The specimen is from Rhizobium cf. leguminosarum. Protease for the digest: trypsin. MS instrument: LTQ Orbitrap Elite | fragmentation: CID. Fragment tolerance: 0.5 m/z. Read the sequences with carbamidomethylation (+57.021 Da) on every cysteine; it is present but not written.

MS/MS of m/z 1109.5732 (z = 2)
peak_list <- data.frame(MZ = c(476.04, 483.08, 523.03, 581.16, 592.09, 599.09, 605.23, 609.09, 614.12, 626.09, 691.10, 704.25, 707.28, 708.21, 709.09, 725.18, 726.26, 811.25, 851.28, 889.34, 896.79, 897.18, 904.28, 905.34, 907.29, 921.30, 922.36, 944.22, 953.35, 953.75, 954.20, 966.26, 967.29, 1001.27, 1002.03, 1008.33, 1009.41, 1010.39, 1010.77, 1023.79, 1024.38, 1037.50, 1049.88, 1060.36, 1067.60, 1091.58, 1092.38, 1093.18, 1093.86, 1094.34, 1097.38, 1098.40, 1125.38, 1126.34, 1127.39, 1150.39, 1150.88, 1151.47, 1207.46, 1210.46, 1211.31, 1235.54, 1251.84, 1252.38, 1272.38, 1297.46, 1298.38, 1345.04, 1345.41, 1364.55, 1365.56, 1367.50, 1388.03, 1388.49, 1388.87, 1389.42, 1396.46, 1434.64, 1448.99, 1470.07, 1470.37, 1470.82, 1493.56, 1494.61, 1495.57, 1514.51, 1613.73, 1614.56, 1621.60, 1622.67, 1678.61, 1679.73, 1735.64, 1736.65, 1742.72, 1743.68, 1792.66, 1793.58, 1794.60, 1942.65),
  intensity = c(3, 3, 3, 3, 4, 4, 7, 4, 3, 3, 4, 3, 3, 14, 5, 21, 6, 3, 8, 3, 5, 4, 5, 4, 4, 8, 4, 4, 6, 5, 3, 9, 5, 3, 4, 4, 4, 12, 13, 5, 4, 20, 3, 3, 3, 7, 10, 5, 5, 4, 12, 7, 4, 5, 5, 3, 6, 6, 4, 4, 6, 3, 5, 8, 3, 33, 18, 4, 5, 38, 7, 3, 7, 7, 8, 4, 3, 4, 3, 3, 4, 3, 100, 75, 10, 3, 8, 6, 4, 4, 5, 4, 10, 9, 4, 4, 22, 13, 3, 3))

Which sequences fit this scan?
1. VVNIGGGQPVSLMDFVETVEK (prob. 99%)

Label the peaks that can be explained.
- y4, 476.04
- y5, 605.23
- y6, 704.25
- y7, 851.28
- y8, 966.26
- y9, 1097.38
- y10, 1210.46
- y11, 1297.46
- y12, 1396.46
- y13, 1493.56
- y14, 1621.60
- y14^2, 811.25
- y15, 1678.61
- y16, 1735.64
- y17, 1792.66
- y17^2, 896.79
- y18^2, 953.35
- y19^2, 1010.77
- b5, 483.08
- b8, 725.18
- b10, 921.30
- b11, 1008.33
- b13, 1252.38
- b14, 1367.50
- b15, 1514.51
- b16, 1613.73
- b17, 1742.72
- b6-NH3, 523.03
- b8-H2O, 707.28
- b8-NH3, 708.21
- b10-NH3, 904.28
- b13-NH3, 1235.54
- b8-NH3+i, 709.09
- b8+i, 726.26
- b10+i, 922.36
- y8+i, 967.29
- y9+i, 1098.40
- y11+i, 1298.38
- y13+i, 1494.61
- b16+i, 1614.56
- y14+i, 1622.67
- y15+i, 1679.73
- y16+i, 1736.65
- b17+i, 1743.68
- y17+i, 1793.58

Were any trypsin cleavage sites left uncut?
Zero missed sites.